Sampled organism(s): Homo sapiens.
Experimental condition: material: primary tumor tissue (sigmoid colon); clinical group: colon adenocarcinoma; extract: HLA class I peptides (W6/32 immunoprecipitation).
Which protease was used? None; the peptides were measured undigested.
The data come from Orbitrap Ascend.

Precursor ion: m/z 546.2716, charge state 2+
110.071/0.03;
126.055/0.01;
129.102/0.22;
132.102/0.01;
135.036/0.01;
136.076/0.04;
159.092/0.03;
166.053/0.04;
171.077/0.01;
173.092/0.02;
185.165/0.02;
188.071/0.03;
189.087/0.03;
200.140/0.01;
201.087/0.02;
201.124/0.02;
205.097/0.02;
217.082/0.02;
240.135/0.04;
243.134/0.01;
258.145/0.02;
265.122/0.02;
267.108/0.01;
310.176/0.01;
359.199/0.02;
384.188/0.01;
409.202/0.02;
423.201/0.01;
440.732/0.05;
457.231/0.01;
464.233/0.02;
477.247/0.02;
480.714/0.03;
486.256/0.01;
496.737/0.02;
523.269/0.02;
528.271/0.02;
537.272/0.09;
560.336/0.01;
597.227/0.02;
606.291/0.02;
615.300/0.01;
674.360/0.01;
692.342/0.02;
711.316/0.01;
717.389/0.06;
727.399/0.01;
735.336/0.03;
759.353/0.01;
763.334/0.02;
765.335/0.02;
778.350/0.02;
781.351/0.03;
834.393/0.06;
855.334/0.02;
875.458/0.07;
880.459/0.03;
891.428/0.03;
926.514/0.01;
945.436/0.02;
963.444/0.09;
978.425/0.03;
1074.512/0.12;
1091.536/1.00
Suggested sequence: KEVEEKGSW (confident)
Modifications: none
Monoisotopic mass: 1090.5295 Da
Mass error: -0.8 ppm
Intensity explained: 51%
Bonds covered: 6 of 8
Source protein: Josephin-2 (JOSD2, Q8TAC2)
Organism: Homo sapiens
Observed mass: 1090.529 Da
Fragment ions:
159.09  imm. W
205.10  y1+
240.14  b2-H2O+
258.15  b2+
477.25  y4+
486.26  b4+
537.27  prec-H2O++
606.29  y5+
615.30  b5+
735.34  y6+
834.39  y7+
945.44  y8-H2O+
963.44  y8+
1091.54  prec+